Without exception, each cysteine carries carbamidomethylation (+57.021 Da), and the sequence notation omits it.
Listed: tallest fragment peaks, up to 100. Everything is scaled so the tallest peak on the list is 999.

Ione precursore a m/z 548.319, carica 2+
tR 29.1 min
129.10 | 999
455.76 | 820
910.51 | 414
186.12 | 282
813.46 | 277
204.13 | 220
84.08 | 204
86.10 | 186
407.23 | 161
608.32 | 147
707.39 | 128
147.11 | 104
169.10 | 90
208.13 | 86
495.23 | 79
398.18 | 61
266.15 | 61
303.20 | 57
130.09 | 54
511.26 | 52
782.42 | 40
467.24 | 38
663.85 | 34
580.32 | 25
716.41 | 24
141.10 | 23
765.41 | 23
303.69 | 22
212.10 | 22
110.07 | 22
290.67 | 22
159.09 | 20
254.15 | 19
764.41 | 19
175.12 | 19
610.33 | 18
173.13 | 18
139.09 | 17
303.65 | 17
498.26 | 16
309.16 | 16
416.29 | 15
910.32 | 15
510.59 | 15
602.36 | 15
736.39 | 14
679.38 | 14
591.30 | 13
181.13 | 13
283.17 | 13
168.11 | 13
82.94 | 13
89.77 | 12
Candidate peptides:
1) GKPPNWIVGK (prob. 0.99)
Mods: none
Formula: C52H82N14O12
Backbone bonds with an ion: 8 of 9
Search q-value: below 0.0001
Stretches of unproven order: G1-K2
Interpreted peaks: 147.11 -> y1+; 204.13 -> y2+; 303.20 -> y3+; 416.29 -> y4+; 602.36 -> y5+; 716.41 -> y6+; 813.46 -> y7+; 407.23 -> y7++; 910.51 -> y8+; 455.76 -> y8++; 186.12 -> b2+; 283.17 -> b3+; 129.10 -> y1-H2O+; 130.09 -> y1-NH3+; 168.11 -> b2-H2O+; 169.10 -> b2-NH3+; 266.15 -> b3-NH3+; 212.10 -> internal PN; 309.16 -> internal PPN; 398.18 -> internal PNW; 495.23 -> internal PPNW; 511.26 -> internal PNWI; 608.32 -> internal PPNWI; 610.33 -> internal PNWIV; 707.39 -> internal PPNWIV; 84.08 -> immonium K-NH3; 86.10 -> immonium L/I; 159.09 -> immonium W

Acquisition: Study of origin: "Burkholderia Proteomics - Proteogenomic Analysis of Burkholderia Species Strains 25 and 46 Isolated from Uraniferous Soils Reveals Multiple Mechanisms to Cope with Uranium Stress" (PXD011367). Sample: Burkholderia sp. H5.7(2011). The sample: strain: SRS-46; genome: SAMN08567954; material: cells; treatment: untreated (no uranium); dose: 0 µM uranium; time: 1 day; medium: 4 M medium with 0.04% yeast extract. Digested with trypsin. The measurements were made on Q Exactive.